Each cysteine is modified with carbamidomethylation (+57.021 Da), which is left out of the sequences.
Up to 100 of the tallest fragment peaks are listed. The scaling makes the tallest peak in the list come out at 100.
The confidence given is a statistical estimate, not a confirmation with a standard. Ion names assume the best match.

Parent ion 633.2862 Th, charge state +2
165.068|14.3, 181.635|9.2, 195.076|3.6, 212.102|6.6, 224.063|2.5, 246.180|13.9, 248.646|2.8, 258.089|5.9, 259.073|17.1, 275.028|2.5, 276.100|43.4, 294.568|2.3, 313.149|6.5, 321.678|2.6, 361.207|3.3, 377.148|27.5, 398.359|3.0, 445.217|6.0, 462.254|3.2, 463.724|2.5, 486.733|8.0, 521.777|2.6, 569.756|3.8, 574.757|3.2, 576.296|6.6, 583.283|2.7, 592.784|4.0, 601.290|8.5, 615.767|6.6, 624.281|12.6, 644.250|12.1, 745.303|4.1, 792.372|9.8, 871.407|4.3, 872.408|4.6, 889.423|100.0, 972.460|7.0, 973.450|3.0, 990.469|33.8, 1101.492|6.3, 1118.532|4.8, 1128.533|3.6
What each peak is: 246.180 y2 +VK | 361.207 y3 +D | 462.254 y4 +T | 576.296 y5 +N | 792.372 y7 +SE | 889.423 y8 +P | 445.217 y8^2 | 990.469 y9 +T | 1118.532 y10 +Q | 276.100 b2 +M(+15.99)Q | 377.148 b3 +T | 871.407 y8-H2O | 972.460 y9-H2O | 973.450 y9-NH3 | 486.733 y9-H2O^2 | 1101.492 y10-NH3 | 212.102 b2-CH4SO | 258.089 b2-H2O | 259.073 b2-NH3 | 313.149 b3-CH4SO | 601.290 precursor-CH4SO^2 | 624.281 precursor-H2O^2 | 644.250 PSENTD internal | 872.408 y8-H2O 13C
Possible identities:
1) M(+15.99)QTPSENTDVK	99%
Theoretical neutral mass: 1264.5605 Da
Precursor mass error: -2.1 ppm
Cleavages seen: 8 of 10
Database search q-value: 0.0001
Precursor neutral mass: 1264.558 Da

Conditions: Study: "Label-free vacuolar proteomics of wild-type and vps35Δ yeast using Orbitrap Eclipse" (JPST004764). The sample comes from Saccharomyces cerevisiae. Experimental condition: strain: BY4741; material: isolated vacuoles; genotype: vps35 deletion; time: stationary phase. Digest: trypsin. Precursors were fragmented using HCD; instrument: Orbitrap Eclipse.